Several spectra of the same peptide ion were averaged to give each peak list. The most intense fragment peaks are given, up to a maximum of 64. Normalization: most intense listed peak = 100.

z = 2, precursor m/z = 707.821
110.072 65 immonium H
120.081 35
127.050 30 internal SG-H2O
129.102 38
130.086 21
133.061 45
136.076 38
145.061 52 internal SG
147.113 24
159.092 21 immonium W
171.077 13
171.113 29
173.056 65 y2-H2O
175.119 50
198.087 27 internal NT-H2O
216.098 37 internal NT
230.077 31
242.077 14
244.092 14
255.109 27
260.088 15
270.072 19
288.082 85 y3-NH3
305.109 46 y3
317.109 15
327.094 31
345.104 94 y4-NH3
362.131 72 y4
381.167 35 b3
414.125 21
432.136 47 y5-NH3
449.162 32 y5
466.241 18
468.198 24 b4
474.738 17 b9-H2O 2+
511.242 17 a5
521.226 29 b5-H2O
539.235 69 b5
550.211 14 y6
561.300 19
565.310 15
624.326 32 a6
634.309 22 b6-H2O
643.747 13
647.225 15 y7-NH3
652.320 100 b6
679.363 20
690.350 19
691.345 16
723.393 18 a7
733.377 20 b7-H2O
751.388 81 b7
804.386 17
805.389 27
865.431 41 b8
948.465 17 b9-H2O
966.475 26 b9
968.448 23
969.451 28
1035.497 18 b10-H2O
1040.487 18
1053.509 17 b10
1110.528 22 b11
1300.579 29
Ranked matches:
* WGHSAIVNTSGNGD, 0.98
Modifications: none; Theoretical neutral mass: 1413.6273 Da; Share of listed intensity explained: 64%; Bond coverage: 9 of 13

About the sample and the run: In terms of species, the sample is from Escherichia coli. The fragmentation method was HCD.